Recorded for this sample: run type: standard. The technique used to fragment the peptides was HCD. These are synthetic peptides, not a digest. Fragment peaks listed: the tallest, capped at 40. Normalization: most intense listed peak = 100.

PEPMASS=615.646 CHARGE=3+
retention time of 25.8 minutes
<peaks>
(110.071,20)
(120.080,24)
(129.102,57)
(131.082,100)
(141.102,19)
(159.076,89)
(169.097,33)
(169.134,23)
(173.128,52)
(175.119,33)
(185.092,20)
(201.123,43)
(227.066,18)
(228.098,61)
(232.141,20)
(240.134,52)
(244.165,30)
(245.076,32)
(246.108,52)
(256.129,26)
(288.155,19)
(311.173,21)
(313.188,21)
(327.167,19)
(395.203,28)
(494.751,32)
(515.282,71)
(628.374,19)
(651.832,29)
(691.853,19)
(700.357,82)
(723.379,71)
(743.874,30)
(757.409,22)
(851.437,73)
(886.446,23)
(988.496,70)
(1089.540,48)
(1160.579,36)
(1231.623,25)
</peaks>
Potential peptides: {"SASLSPAAATHQSQIYGR": 0.99}
Mods: none | Formula: C78H125N25O27 | Cleavages seen: 14 of 17 | Precursor neutral mass: 1843.916 Da | Order not fixed by the main ion series: S1-A2, S13-I15
Labelled peaks:
<peaks>
(110.071,20) [H immonium]
(120.080,24) [unassigned]
(129.102,57) [unassigned]
(131.082,100) [a2]
(141.102,19) [PA-CO internal]
(159.076,89) [b2]
(169.097,33) [PA internal]
(169.134,23) [unassigned]
(173.128,52) [SL-CO internal]
(175.119,33) [y1]
(185.092,20) [SP internal]
(201.123,43) [SL internal]
(227.066,18) [unassigned]
(228.098,61) [b3-H2O]
(232.141,20) [y2]
(240.134,52) [PAA internal]
(244.165,30) [unassigned]
(245.076,32) [unassigned]
(246.108,52) [b3]
(256.129,26) [SPA internal]
(288.155,19) [SLS internal]
(311.173,21) [PAAA internal]
(313.188,21) [unassigned]
(327.167,19) [SPAA internal]
(395.203,28) [y3]
(494.751,32) [y8(2+)]
(515.282,71) [unassigned]
(628.374,19) [unassigned]
(651.832,29) [y12(2+)]
(691.853,19) [unassigned]
(700.357,82) [y13(2+)]
(723.379,71) [y6]
(743.874,30) [y14(2+)]
(757.409,22) [unassigned]
(851.437,73) [y7]
(886.446,23) [unassigned]
(988.496,70) [y8]
(1089.540,48) [y9]
(1160.579,36) [y10]
(1231.623,25) [y11]
</peaks>